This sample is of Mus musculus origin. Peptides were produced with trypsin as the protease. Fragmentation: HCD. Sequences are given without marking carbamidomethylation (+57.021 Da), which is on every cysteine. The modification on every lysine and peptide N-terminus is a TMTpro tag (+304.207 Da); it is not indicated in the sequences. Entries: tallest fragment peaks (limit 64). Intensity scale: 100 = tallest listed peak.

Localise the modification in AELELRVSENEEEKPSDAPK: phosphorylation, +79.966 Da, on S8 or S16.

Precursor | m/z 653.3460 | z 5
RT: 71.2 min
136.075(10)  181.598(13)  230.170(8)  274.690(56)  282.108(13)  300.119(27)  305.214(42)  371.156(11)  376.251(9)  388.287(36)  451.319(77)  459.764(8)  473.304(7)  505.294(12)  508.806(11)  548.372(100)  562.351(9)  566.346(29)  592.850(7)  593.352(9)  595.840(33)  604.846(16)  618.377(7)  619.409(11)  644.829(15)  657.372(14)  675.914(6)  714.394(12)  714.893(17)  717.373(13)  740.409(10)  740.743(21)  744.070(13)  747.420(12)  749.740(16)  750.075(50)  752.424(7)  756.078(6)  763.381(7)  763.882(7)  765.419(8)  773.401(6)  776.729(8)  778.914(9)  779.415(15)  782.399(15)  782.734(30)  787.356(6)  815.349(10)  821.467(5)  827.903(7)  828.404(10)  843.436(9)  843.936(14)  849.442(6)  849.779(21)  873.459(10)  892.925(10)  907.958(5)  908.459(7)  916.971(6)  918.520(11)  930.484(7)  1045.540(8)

The signal assigned to y6²⁺ at 459.764, b14³⁺ at 782.399 and y6 at 918.520 is compatible with S8 and not with S16. The position is S8, as in AELELRVS[+79.9663]ENEEEKPSDAPK.

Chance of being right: 99%
Peaks accounted for:
274.690 y2²⁺
282.108 internal PSD-H2O
300.119 internal PSD
305.214 whole tag
371.156 internal PSDA
376.251 b1
451.319 y1
459.764 y6²⁺
505.294 b2
508.806 b6²⁺
548.372 y2
592.850 b8-H3PO4²⁺
593.352 b8-H3PO4²⁺+i
618.377 b3
619.409 y3
657.372 b9-H3PO4²⁺
675.914 y7²⁺
714.394 b10-H3PO4²⁺
714.893 b10-H3PO4²⁺+i
747.420 b4
763.381 b10²⁺
763.882 b10²⁺+i
778.914 b11-H3PO4²⁺
779.415 b11-H3PO4²⁺+i
782.399 b14³⁺
782.734 b14³⁺+i
821.467 y5
827.903 b11²⁺
828.404 b11²⁺+i
843.436 b12-H3PO4²⁺
843.936 b12-H3PO4²⁺+i
907.958 b13-H3PO4²⁺
908.459 b13-H3PO4²⁺+i
918.520 y6